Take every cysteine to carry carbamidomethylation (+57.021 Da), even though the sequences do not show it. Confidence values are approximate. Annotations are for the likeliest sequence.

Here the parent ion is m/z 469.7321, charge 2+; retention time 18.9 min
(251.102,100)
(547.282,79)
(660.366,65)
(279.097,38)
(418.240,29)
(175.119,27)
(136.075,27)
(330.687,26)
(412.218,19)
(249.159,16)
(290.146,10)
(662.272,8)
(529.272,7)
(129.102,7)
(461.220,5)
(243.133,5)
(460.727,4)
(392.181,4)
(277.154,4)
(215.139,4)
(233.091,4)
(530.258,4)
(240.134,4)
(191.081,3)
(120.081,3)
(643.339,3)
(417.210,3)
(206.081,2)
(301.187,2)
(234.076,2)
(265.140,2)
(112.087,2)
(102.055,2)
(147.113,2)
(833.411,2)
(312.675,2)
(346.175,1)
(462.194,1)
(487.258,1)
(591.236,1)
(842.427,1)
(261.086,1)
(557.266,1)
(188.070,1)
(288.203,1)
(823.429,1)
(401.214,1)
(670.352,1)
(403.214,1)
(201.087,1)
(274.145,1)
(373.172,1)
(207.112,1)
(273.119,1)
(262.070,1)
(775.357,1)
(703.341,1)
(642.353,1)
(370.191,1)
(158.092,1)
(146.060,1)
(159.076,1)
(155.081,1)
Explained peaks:
ion	m/z
y1	175.12
y2	290.15
y3	418.24
y4	547.28
y4^2	274.15
y5	660.37
y5^2	330.69
y6	823.43
y6^2	412.22
b2	279.10
b3	392.18
y1-NH3	158.09
y2-NH3	273.12
y3-NH3	401.21
y4-H2O	529.27
y4-NH3	530.26
y4-H2O^2	265.14
y5-H2O	642.35
y5-NH3	643.34
y6-H2O^2	403.21
b2-H2O	261.09
a2	251.10
precursor-H2O^2	460.73
precursor-NH3^2	461.22
internal IE-CO	215.14
internal IE	243.13
internal YI-CO	249.16
internal YI	277.15
internal EKD	373.17
immonium E	102.06
immonium R-NH3	112.09
immonium Y	136.08
Match: DYIEKDR
Certainty: 99%
Mods: none; Chemical formula: C40H63N11O15; Share of listed intensity explained: 88%; Bond coverage: 6 of 6; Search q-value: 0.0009; Precursor neutral mass: 937.450 Da; Specificity: one end was not made by the enzyme

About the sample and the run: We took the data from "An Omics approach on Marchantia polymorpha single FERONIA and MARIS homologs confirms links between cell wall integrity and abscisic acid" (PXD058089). Sample source (organism): Marchantia polymorpha. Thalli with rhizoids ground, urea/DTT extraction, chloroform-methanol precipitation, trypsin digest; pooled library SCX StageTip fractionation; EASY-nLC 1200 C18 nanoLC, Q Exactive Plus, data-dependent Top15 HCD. The sample: run type: fraction series; material: thallus with rhizoids; pooled conditions: Tak-1, Tak-2, Mpfer-1, Mpmri-1; extract: strong cation exchange fractionation; fraction: SCX fraction 5. Digestion: trypsin. The measurements used Q Exactive Plus as the mass spectrometer and HCD for fragmentation.